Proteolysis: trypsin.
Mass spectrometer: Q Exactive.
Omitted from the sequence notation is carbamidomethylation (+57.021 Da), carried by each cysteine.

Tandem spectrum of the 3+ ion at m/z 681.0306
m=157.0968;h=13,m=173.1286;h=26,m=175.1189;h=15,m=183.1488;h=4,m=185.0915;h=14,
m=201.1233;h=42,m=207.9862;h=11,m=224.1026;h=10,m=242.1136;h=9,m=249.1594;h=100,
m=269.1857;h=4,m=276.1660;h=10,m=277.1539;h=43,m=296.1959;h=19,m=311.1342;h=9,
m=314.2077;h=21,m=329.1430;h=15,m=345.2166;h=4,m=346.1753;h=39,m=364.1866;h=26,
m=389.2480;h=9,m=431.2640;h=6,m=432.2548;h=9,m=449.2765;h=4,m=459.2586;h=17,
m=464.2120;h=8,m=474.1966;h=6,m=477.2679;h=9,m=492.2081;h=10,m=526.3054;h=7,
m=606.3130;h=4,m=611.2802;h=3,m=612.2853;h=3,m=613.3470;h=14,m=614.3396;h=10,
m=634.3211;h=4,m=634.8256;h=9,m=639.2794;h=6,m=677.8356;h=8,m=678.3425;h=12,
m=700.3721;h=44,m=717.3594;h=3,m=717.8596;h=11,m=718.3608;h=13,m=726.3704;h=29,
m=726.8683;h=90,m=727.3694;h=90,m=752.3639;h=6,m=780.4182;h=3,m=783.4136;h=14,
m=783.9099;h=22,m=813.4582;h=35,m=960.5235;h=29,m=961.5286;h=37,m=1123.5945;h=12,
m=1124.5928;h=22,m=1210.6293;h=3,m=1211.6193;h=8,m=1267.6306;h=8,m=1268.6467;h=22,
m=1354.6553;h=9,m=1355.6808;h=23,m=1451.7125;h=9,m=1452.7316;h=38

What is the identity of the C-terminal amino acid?
R = arginine.

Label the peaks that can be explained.
ion	m/z
y(1)	175.1189
y(2)	276.1660
y(3)	389.2480
y(4)	526.3054
y(5)	613.3470
y(6)	700.3721
y(7)	813.4582
y(8)	960.5235
y(9)	1123.5945
y(10)	1210.6293
y(11)	1267.6306
y(11)++	634.3211
y(12)	1354.6553
y(12)++	677.8356
y(13)	1451.7125
y(13)++	726.3704
b(2)	277.1539
b(3)	364.1866
b(4)	477.2679
y(13)-H2O++	717.3594
y(13)-NH3++	717.8596
b(3)-H2O	346.1753
b(4)-H2O	459.2586
a(2)	249.1594
a(4)	449.2765
PS-CO internal	157.0968
LS-CO internal	173.1286
PS internal	185.0915
LS internal	201.1233
PSG-H2O internal	224.1026
PSG internal	242.1136
LSL-H2O internal	296.1959
LSL internal	314.2077
PSGS internal	329.1430
PSGSY internal	492.2081
PSGSYF internal	639.2794
y(12)++ iso1	678.3425
y(13)-NH3++ iso1	718.3608

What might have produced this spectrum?
YLSLLPSGSYFLSSHLTR (confidence 0.99)

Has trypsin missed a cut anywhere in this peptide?
Zero missed sites.

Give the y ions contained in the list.
y1, y2, y3, y4, y5, y6, y7, y8, y9, y10, y11, y12 and y13.

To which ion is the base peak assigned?
The peak at m/z 249.1594 is the ion a(2), which here means the first 2 residues (YL), charge 1+, minus CO.